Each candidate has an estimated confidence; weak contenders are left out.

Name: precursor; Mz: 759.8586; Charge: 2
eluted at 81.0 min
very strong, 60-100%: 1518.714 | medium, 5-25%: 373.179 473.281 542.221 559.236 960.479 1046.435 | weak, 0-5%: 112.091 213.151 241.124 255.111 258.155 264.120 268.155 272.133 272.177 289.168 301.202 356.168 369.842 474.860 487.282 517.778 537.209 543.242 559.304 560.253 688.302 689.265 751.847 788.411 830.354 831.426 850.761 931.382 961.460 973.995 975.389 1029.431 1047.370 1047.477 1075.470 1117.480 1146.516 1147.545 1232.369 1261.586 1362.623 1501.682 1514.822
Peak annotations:
y4	473.281
y8	831.426
y9	960.479
y12	1261.586
y13	1362.623
b2	258.155
b3	373.179
b5	559.236
b6	688.302
b8	830.354
b10	1046.435
b11	1117.480
y2-NH3	272.133
b5-NH3	542.221
b10-NH3	1029.431
parent	1518.714
Proposed peptide: RTDADEAATDAINR
Est. probability: 0.99
PTMs: none
Chemical formula: C59H99N21O26
Precursor error: -2.9 ppm
Matched intensity: 69%
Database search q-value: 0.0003

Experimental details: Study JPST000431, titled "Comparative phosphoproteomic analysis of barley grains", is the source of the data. Proteins were subjected to digestion with trypsin. The experiment used TripleTOF 5600 as its mass spectrometer.